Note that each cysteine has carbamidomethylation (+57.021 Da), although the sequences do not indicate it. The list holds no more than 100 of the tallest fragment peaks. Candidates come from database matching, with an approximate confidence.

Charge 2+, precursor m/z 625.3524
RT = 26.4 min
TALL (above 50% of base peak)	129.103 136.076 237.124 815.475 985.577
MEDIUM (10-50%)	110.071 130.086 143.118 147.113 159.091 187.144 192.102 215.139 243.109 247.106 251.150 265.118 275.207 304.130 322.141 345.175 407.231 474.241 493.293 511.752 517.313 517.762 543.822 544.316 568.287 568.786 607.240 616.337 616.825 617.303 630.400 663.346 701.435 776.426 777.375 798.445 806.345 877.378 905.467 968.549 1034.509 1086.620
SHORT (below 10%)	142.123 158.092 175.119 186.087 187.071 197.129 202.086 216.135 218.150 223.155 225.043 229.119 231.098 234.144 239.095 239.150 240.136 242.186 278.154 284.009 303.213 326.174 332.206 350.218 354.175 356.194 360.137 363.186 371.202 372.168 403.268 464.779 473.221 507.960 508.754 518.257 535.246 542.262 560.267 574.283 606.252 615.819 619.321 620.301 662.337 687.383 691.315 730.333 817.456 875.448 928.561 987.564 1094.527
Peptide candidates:
1. YTGINAINQKK - 0.99
Precursor error: +6.1 ppm
Order not shown by the fragments: none
Explained peaks:
- y1, 147.11
- y2, 275.21
- y3, 403.27
- y4, 517.31
- y5, 630.40
- y6, 701.44
- y7, 815.48
- y8, 928.56
- y8^2+, 464.78
- y9, 985.58
- y9^2+, 493.29
- y10, 1086.62
- y10^2+, 543.82
- b2, 265.12
- b3, 322.14
- b6, 620.30
- y1-18, 129.10
- y1-17, 130.09
- y7-17, 798.45
- y9-17, 968.55
- b2-18, 247.11
- b3-18, 304.13
- a2, 237.12
- parent-18^2+, 616.34
- parent-17^2+, 616.83
- int(NA-28), 158.09
- int(NA), 186.09
- int(NQ), 243.11
- int(INQ), 356.19
- int(NQK), 371.20
- imm(Y), 136.08

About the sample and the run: Source organism: Homo sapiens. Fragmentation: HCD.